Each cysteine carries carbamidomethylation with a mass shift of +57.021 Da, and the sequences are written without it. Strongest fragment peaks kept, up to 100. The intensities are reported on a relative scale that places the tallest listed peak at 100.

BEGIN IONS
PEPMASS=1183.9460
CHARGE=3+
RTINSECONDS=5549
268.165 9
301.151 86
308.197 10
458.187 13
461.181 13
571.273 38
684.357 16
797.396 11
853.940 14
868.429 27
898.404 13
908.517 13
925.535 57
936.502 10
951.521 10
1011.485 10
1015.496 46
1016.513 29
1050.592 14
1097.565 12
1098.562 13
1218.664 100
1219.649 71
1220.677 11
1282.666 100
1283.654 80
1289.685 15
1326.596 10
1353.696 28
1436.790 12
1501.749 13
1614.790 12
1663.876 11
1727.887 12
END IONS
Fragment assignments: no assignments
What it could be: unknown
Measured neutral mass: 3548.816 Da

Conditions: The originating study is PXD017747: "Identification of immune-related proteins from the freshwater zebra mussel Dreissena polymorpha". Biological source: Dreissena polymorpha. Protease for the digest: trypsin. Mass spectrometer used: Q Exactive HF.